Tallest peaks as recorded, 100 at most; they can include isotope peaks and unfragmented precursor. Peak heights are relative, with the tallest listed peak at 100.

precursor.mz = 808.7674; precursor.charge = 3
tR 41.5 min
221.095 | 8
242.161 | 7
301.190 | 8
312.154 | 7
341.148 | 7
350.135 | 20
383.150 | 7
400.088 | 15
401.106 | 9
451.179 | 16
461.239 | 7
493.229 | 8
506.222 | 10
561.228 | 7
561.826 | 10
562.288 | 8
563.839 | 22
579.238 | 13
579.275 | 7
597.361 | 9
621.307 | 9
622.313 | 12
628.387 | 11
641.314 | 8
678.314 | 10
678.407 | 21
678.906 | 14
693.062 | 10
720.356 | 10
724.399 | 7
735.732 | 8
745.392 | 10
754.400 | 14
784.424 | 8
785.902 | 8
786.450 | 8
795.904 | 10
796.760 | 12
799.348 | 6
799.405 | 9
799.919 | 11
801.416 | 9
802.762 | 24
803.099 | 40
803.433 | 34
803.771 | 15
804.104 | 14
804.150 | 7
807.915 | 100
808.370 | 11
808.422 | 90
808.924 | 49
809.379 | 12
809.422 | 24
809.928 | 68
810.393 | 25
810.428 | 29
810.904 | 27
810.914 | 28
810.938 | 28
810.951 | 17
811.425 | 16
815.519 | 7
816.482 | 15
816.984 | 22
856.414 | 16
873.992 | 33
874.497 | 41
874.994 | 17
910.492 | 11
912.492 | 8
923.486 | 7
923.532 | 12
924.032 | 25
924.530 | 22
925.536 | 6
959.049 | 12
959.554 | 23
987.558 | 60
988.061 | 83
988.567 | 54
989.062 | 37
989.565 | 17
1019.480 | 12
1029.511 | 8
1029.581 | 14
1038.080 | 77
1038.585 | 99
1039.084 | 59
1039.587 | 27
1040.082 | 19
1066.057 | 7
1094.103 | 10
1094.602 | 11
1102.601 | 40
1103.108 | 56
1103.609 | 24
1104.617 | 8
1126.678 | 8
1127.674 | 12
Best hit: GYETGAVEYITKPVDSDLLILK, 90%
PTMs: none
Calculated mass: 2423.2836 Da
Precursor error: -1.3 ppm
Explained intensity: 47%
Cleavages seen: 6 of 21
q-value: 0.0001
Precursor neutral mass: 2423.280 Da
Stretches of unproven order: G1-Y2, E8-K22
Fragment matches:
m/z 873.992: y15++
m/z 923.532: y16++
m/z 959.049: y17++
m/z 987.558: y18++
m/z 1038.080: y19++
m/z 1102.601: y20++
m/z 221.095: b2
m/z 350.135: b3
m/z 451.179: b4
m/z 579.238: b6
m/z 678.314: b7
m/z 1029.581: y19-NH3++
m/z 1094.103: y20-NH3++
m/z 561.228: b6-H2O
m/z 802.762: precursor-H2O+++
m/z 803.099: precursor-NH3+++
m/z 312.154: internal-PVD
m/z 803.433: precursor-NH3+++ isotope
m/z 803.771: precursor-NH3+++ 2nd isotope
m/z 804.104: precursor-NH3+++ 3rd isotope
m/z 874.497: y15++ isotope
m/z 874.994: y15++ 2nd isotope
m/z 959.554: y17++ isotope
m/z 988.061: y18++ isotope
m/z 988.567: y18++ 2nd isotope
m/z 989.062: y18++ 3rd isotope
m/z 1038.585: y19++ isotope
m/z 1039.084: y19++ 2nd isotope
m/z 1039.587: y19++ 3rd isotope
m/z 1094.602: y20-NH3++ isotope
m/z 1103.108: y20++ isotope
m/z 1103.609: y20++ 2nd isotope

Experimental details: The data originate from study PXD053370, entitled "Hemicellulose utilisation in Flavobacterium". Species of origin: Flavobacterium sp. F52. Sample details: material: whole cells; medium: minimal A medium with glucose. Peptides were generated by digestion with trypsin. Spectrometer: Orbitrap Fusion.